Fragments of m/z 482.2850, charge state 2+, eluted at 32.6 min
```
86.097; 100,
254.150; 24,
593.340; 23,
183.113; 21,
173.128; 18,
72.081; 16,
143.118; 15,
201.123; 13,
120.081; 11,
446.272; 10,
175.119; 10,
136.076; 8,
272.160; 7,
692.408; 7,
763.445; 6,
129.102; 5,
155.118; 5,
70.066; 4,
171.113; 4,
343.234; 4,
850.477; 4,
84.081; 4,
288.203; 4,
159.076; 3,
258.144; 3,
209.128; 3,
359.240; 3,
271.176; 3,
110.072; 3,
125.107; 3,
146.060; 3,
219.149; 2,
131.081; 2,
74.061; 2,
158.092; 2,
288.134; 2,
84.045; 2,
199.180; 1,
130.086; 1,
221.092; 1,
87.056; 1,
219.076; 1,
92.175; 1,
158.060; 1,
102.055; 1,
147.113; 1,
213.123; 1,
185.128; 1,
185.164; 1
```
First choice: LSAVFSALR [99%]
Chemical formula: C44H74N12O12
Calculated monoisotopic mass: 962.5549 Da
Error: +0.6 ppm
Matched intensity: 84%
From protein: Multifunctional fusion protein (trpC, B6EJA4)
Protein positions: 460-468
Organism: Aliivibrio salmonicida
Measured neutral mass: 962.555 Da
Stretches of unproven order: none
Fragment matches: 72.081 -> imm. V, 86.097 -> imm. L/I, 120.081 -> imm. F, 131.081 -> internal-SA-CO, 143.118 -> internal-AV-CO, 158.092 -> y1-NH3+, 159.076 -> internal-SA, 171.113 -> internal-AV, 173.128 -> a2+, 175.119 -> y1+, 183.113 -> b2-H2O+, 185.128 -> internal-AL, 201.123 -> b2+, 254.150 -> b3-H2O+, 258.144 -> internal-SAV, 271.176 -> y2-NH3+, 272.160 -> b3+, 288.203 -> y2+, 359.240 -> y3+, 446.272 -> y4+, 593.340 -> y5+, 692.408 -> y6+, 763.445 -> y7+, 850.477 -> y8+

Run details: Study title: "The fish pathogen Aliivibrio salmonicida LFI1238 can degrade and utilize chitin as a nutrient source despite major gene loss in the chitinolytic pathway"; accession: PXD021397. Species sampled: Aliivibrio salmonicida LFI1238. Sample conditions: strain: LFI1238; medium: minimal medium with 1% beta-chitin as sole carbon source; time: mid-exponential phase. Digestion enzyme: trypsin. Peptides were fragmented with HCD and the spectra were recorded on Q Exactive.